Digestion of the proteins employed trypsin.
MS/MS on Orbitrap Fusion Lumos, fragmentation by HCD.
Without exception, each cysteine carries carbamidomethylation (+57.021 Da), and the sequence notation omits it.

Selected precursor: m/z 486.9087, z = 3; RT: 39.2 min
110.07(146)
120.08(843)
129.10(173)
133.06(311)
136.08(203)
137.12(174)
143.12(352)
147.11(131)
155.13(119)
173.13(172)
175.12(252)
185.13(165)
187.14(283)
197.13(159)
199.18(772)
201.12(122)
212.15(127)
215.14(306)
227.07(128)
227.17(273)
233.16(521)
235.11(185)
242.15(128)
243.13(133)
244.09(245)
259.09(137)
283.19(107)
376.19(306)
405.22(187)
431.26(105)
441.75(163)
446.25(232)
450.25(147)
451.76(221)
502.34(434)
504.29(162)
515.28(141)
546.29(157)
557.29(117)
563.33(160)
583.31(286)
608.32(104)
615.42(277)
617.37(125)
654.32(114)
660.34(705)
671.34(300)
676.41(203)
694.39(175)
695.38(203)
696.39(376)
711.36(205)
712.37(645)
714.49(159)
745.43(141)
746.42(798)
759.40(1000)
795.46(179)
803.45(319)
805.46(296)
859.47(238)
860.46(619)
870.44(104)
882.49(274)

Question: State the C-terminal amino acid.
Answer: Lysine [K].

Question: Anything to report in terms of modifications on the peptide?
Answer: Yes. Mods: a heavy SILAC label on K13.

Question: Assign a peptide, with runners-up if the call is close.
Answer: {"DQADFSVLHYAGK(+8)": "confident"}

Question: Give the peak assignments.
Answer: 120.08 immonium F | 696.39 y6 | 583.31 y5 | 882.49 y8 | 244.09 b2 | 446.25 y4 | 136.08 immonium Y | 795.46 y7 | 137.12 y1-H2O | 441.75 y8++ | 110.07 immonium H | 515.28 y9++ | 227.07 b2-NH3 | 212.15 y2 | 155.13 y1 | 283.19 y3 | 608.32 y11++

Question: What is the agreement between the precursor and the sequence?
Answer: The computed m/z is 486.9083; the error is therefore +0.8 ppm.

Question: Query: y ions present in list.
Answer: y1, y2, y3, y4, y5, y6, y7, y8, y9 and y11.

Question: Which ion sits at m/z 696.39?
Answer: m/z 696.39 is identified as y6, representing the last 6 residues (LHYAGK), charge 1+.